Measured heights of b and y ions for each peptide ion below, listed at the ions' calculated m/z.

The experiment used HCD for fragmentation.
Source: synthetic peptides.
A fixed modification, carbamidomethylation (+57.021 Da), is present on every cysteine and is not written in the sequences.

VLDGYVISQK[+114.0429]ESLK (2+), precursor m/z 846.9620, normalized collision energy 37
147.113	18	y1
213.160	27	b2
260.197	6	y2
328.187	16	b3
347.229	17	y3
385.208	11	b4
476.271	25	y4
548.271	17	b5
718.409	37	y5
846.468	29	y6
847.456	14	b8
933.500	100	y7
1046.584	73	y8
1145.652	40	y9
1308.716	6	y10
1365.737	10	y11
1480.764	11	y12

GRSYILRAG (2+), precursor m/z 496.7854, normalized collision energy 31
147.076	23	y2
214.130	27	b2
301.162	9	b3
303.178	15	y3
416.262	39	y4
423.751	100	b7++
459.269	15	b8++
468.275	35	y8++
529.346	42	y5
577.309	53	b5
690.393	35	b6
692.409	30	y6
779.441	96	y7

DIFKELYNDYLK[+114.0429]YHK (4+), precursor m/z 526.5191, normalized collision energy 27
147.113	3	y1
229.118	11	b2
284.172	3	y2
376.187	1	b3
401.732	3	y5++
447.235	4	y3
453.223	2	y9+++
483.264	9	y6++
504.282	1	b4
540.777	10	y7++
576.630	10	y12+++
597.799	29	y8++
625.653	100	y13+++
633.324	6	b5
663.347	1	y14+++
679.330	15	y9++
689.373	7	y4
735.872	7	y10++
746.408	12	b6
800.394	27	y11++
802.457	5	y5
864.441	3	y12++
909.472	2	b7
910.449	4	b13++
965.520	3	y6
1080.547	1	y7

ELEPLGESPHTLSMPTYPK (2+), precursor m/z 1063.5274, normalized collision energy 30
147.113	6	y1
243.134	14	b2
244.166	67	y2
372.177	7	b3
407.229	11	y3
587.800	5	y10++
605.329	34	y5
636.326	4	y11++
639.335	2	b6
679.842	2	y12++
736.370	9	y6
768.377	4	b7
772.874	12	y14++
823.402	13	y7
829.416	2	y15++
855.409	5	b8
877.943	100	y16++
936.486	8	y8
942.464	6	y17++
1037.534	10	y9
1089.521	5	b10
1174.593	7	y10
1190.569	2	b11
1271.645	36	y11
1303.653	4	b12
1358.677	15	y12
1390.685	2	b13
1487.720	4	y13
1521.725	5	b14
1544.741	12	y14
1657.825	2	y15
1754.878	8	y16
1882.889	2	b17

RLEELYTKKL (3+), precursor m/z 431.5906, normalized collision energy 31
132.102	6	y1
260.197	26	y2
270.192	11	b2
326.705	6	y5++
388.292	10	y3
399.235	36	b3
489.340	17	y4
528.278	100	b4
581.335	2	b9++
641.362	35	b5
652.403	16	y5
804.425	8	b6
905.473	5	b7
1033.568	3	b8